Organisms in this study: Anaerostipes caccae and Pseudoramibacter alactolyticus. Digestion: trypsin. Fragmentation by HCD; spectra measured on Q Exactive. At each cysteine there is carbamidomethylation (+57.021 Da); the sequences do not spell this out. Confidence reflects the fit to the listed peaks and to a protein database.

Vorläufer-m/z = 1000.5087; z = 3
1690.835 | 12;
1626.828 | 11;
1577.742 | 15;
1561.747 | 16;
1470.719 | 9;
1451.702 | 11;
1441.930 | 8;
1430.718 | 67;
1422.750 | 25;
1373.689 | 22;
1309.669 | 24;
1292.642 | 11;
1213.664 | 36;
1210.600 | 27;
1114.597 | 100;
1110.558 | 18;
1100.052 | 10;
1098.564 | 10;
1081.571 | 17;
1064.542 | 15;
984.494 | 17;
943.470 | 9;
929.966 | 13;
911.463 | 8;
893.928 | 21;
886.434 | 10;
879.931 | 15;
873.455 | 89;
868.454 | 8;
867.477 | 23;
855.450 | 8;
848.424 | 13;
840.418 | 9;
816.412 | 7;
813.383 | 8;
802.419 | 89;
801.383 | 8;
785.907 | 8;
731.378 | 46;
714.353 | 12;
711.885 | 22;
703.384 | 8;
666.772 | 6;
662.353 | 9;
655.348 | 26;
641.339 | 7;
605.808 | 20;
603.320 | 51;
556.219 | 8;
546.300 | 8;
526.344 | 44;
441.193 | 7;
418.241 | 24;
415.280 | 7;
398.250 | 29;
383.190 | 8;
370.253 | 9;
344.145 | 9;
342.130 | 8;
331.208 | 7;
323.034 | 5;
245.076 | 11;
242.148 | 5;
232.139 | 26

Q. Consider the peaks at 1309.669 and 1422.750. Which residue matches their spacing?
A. The interval measures 113.081 and matches leucine or isoleucine (L/I), residue mass 113.084.

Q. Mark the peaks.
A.
232.139	y2
331.208	y3
418.241	y4
546.300	y5
603.320	y6
731.378	y7
802.419	y8
873.455	y9
1114.597	y11
1213.664	y12
1373.689	y13
1430.718	y14
1577.742	y15
1690.835	y16
398.250	b4
526.344	b5
867.477	b8
1081.571	b10
1210.600	b11
605.808	b11(2+)
1309.669	b12
655.348	b12(2+)
1422.750	b13
711.885	b13(2+)
1626.828	b15
893.928	b16(2+)
943.470	b17(2+)
714.353	y7-NH3
855.450	y9-H2O
984.494	y10-NH3
886.434	y17-H2O(2+)
1064.542	b10-NH3
1292.642	b12-NH3
242.148	internal LQ
245.076	internal ED
342.130	internal PED
344.145	internal EDV

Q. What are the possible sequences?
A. RAGIKPEDVDEVLM[Oxidation]GCVLQAAQGQSVGR
Confidence in the match: very strong

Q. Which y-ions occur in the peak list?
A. y2, y3, y4, y5, y6, y7, y8, y9, y11, y12, y13, y14, y15 and y16.

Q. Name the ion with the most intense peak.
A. m/z 1114.597 is identified as y11, representing the last 11 residues (LQAAQGQSVGR), charge 1+.

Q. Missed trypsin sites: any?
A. 1, namely after R1.